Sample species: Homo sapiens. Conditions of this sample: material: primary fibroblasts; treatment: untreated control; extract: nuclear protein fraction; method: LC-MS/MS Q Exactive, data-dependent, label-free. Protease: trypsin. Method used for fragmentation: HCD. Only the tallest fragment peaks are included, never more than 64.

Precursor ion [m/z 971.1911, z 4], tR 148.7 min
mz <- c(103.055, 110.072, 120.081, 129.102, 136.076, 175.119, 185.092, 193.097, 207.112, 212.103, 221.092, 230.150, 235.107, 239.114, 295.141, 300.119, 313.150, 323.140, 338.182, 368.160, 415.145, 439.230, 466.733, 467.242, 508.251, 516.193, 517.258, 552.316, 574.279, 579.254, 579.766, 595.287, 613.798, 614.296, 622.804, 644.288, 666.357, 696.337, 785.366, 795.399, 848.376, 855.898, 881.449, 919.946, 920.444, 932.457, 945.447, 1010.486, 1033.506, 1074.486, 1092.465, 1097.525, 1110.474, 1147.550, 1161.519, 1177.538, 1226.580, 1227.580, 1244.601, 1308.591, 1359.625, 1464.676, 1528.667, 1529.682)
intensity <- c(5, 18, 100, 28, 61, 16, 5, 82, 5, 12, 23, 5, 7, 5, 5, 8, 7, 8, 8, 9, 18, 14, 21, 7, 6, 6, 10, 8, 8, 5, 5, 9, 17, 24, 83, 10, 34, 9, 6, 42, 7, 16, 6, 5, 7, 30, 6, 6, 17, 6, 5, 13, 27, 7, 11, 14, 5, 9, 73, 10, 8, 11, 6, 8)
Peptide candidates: {"GYFSEEM(ox)NRVLADPSDDTKGFFDPNTHENLTYR": "confident"}
Chemical formula: C169H245N45O59S
Mass error: +2.0 ppm
Explained intensity: 85%
Cleavages seen: 16 of 32
From protein: Plectin (PLEC, Q15149)
Neutral mass: 3880.735 Da
Labelled peaks:
Imm-H 110.072
Imm-F 120.081
Imm-Y 136.076
y1 175.119
internal PS 185.092
a2 193.097
internal FS-CO 207.112
internal PN 212.103
b2 221.092
internal TK 230.150
internal FS 235.107
internal TH 239.114
internal PNT-H2O 295.141
internal DPS 300.119
internal PNT 313.150
y2 338.182
b3 368.160
internal DPSD 415.145
y3 439.230
y7^2 466.733
y8-H2O^2 508.251
internal PSDDT 516.193
y8^2 517.258
y4 552.316
y9^2 574.279
internal PNTHE 579.254
y10-H2O^2 613.798
y10-NH3^2 614.296
y10^2 622.804
internal PSDDTK 644.288
y5 666.357
y20^3 785.366
y6 795.399
b15-NH3^2 848.376
y14^2 855.898
y15^2 919.946
y15^2+i 920.444
y7 932.457
y8 1033.506
y9 1147.550
y20^2 1177.538
y10-H2O 1226.580
y10-NH3 1227.580
y10 1244.601
y11 1359.625
b13-CH4SO 1464.676
b13 1528.667
b13+i 1529.682